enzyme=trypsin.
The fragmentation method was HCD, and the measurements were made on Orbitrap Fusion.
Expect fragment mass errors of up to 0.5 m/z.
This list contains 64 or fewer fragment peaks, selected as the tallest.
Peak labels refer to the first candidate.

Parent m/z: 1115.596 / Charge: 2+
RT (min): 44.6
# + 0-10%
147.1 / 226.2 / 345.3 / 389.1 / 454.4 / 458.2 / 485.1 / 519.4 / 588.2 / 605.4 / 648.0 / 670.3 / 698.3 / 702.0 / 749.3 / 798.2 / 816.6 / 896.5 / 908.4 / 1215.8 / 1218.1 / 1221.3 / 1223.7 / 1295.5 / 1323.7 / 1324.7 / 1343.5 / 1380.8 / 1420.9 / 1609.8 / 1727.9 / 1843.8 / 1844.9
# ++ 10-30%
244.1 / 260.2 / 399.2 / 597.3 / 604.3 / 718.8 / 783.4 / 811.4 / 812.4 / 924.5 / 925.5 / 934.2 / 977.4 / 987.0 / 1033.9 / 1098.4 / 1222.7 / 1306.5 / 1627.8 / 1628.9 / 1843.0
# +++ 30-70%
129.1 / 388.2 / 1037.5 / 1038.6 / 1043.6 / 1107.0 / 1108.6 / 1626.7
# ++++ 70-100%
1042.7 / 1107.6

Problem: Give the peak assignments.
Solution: 1042.7 b19²⁺, 1107.0 prec-H2O²⁺, 1037.5 b9, 129.1 a1, 1038.6 b9+i, 1626.7 b15, 388.2 y3, 811.4 b7, 1627.8 b15+i, 604.3 y5, 924.5 b8, 783.4 a7, 260.2 y2, 925.5 b8+i, 597.3 y11²⁺, 399.2 b3, 1843.0 b17, 1306.5 y12, 812.4 b7+i, 1222.7 b11, 1323.7 b12, 698.3 b6, 1609.8 b15-NH3, 588.2 y11-H2O²⁺, 605.4 y5+i, 1380.8 b13, 1223.7 b11+i, 1324.7 b12+i, 896.5 a8, 1727.9 b16, 389.1 y3+i, 147.1 y1, 670.3 a6

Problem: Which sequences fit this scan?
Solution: RIENANILIANTGMDTDKIK
Certainty: confident